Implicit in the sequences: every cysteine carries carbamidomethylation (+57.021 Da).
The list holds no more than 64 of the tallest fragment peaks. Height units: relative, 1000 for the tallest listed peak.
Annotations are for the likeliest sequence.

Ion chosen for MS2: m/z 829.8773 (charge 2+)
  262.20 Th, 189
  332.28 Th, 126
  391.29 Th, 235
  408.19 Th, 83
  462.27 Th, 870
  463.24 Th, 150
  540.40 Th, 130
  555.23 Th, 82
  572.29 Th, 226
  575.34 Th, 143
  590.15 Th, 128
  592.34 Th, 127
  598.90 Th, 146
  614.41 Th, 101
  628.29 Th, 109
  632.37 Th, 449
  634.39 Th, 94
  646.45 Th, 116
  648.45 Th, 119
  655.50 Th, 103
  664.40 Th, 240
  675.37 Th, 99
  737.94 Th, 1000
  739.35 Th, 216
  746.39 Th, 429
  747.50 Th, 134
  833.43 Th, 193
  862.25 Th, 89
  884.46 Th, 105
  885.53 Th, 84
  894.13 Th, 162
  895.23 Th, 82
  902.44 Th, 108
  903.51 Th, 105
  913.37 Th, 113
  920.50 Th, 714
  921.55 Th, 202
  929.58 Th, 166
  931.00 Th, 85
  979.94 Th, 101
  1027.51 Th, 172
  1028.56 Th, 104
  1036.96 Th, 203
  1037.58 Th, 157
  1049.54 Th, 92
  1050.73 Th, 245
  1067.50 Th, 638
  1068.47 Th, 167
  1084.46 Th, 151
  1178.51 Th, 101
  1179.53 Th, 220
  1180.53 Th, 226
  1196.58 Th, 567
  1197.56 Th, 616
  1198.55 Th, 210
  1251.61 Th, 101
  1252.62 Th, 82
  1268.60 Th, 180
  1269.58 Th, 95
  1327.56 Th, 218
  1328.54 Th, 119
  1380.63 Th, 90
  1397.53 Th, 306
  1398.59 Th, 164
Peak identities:
* 262.20 = y_2
* 391.29 = y_3
* 462.27 = y_4
* 575.34 = y_5
* 632.37 = y_6
* 746.39 = y_7
* 833.43 = y_8
* 920.50 = y_9
* 1067.50 = y_10
* 1196.58 = y_11
* 598.90 = y_11++
* 1327.56 = y_12
* 664.40 = y_12++
* 737.94 = y_13++
* 332.28 = b_3
* 463.24 = b_4
* 592.34 = b_5
* 739.35 = b_6
* 913.37 = b_8
* 1027.51 = b_9
* 1084.46 = b_10
* 1197.56 = b_11
* 1268.60 = b_12
* 1397.53 = b_13
* 902.44 = y_9-H2O
* 1049.54 = y_10-H2O
* 1178.51 = y_11-H2O
* 1180.53 = b_11-NH3
* 1251.61 = b_12-NH3
* 1380.63 = b_13-NH3
* 1179.53 = b_11-H2O or y_11-NH3
* 747.50 = y_7 isotope
* 921.55 = y_9 isotope
* 1028.56 = b_9 isotope
* 1068.47 = y_10 isotope
* 1198.55 = b_11 isotope
* 1252.62 = b_12-NH3 isotope
* 1269.58 = b_12 isotope
* 1328.54 = y_12 isotope
* 1398.59 = b_13 isotope
Rank 1: ALFMEM(+15.99)SSNGIAESR
Conf.: 99%
Calculated monoisotopic mass: 1657.7440 Da
Precursor error: -2.4 ppm
Intensity explained: 78%
Source protein: Guanosine monophosphate reductase (B9G79_10140, A0A1Z3N8V4)
Stretches of unproven order: A1-L2, S14-R15

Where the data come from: Conditions of this sample: organism: Bdellovibrio bacteriovorus; material: cells; extract: sucrose gradient top fraction (soluble cytosolic proteins); method: LTQ Orbitrap Velos, CID, 120 min stepped gradient. The peptides result from digestion with trypsin. Fragmentation type: CID. Fragment masses are of low resolution, good to about 0.5 m/z.